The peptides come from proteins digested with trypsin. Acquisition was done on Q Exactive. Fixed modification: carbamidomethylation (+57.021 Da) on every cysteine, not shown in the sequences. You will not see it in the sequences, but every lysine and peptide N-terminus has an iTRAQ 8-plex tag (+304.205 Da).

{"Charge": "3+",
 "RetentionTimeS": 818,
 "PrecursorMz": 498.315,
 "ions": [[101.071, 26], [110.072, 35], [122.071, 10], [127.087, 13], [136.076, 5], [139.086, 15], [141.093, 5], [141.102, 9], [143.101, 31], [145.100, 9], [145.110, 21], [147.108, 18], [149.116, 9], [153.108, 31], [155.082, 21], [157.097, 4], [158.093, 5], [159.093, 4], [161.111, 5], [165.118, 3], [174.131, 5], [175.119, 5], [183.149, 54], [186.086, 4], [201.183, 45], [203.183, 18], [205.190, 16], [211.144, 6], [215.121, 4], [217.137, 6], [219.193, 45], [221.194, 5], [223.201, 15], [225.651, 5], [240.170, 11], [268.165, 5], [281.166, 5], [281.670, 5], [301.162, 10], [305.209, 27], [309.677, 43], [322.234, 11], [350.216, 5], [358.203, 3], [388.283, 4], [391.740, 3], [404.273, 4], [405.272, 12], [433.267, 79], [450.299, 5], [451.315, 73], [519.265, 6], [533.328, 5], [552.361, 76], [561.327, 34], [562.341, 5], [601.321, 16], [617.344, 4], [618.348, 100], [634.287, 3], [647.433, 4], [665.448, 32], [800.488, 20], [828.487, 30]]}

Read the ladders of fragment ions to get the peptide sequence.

The precursor has m/z 498.315 and charge 3+, which gives a neutral mass of 1491.923 Da.

Start at 19.018 (water plus a proton) and follow the y series from the C-terminus:
y1 451.315: +432.297 = K(+304.21)
y2 552.361: +101.046 = T
y3 665.448: +113.087 = L/I
What remains between the final y ion and the whole peptide (MH+)? 827.48 = residues left unassigned

From the N-terminus, the b series, with one proton (1.007) as its origin:
b1 433.267: +432.260 = Q with the terminal +304.21
b2 561.327: +128.060 = Q
b3 618.348: +57.021 = G
b5 828.487: +210.139 = tentatively L/I + P, order unknown
Spacing between the final b ion and MH+ minus water: 646.43 = residues left unassigned

Sequence with mass gaps: QQG[gap 210.139]LTK. I and L are not distinguished.

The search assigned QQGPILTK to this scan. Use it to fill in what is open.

210.139: PI, 210.137 by calculation
Its calculated mass is 1491.923 Da, and the precursor gives 1491.923.

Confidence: 99%
Identified fragments:
* 451.315 = y1 +K
* 552.361 = y2 +T
* 665.448 = y3 +L
* 433.267 = b1 +Q
* 561.327 = b2 +Q
* 618.348 = b3 +G
* 828.487 = b5 +PI
* 647.433 = y3-H2O
* 601.321 = b3-NH3
* 405.272 = a1
* 533.328 = a2
* 800.488 = a5
* 268.165 = internal GPI
* 101.071 = immonium Q
* 305.209 = whole tag